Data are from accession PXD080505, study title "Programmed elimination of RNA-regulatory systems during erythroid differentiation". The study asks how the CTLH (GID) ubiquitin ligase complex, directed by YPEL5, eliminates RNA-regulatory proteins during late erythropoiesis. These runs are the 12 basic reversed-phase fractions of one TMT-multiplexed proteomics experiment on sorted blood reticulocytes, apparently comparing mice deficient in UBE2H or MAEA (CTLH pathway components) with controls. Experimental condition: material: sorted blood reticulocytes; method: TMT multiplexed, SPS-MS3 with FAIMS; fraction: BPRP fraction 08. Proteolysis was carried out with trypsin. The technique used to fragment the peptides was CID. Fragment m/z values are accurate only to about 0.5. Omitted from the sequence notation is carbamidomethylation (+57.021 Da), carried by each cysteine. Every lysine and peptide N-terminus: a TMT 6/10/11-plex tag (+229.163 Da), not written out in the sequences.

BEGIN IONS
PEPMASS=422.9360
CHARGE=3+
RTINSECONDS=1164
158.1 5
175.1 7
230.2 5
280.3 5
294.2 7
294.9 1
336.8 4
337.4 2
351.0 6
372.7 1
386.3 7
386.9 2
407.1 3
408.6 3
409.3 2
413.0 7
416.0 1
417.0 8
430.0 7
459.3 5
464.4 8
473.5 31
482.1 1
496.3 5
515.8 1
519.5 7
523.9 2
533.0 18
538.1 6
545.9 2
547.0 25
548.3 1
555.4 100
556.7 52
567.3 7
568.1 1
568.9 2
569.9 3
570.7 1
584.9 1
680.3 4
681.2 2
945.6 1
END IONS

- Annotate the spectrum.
  175.1: y1, 496.3: y4, 567.3: y5, 680.3: y6, 294.2: b1(2+), 351.0: b2(2+), 386.3: b3(2+), 430.0: b4(2+), 945.6: b5, 473.5: b5(2+), 547.0: b6(2+), 158.1: y1-17, 464.4: b5-18(2+), 417.0: precursor-18(3+), 568.1: y5 13C, 681.2: y6 13C

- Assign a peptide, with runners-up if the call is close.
  KIASSFR (firm)

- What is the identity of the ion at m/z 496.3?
  You are looking at y4 at m/z 496.3, which corresponds to the last 4 residues (SSFR), charge 1+.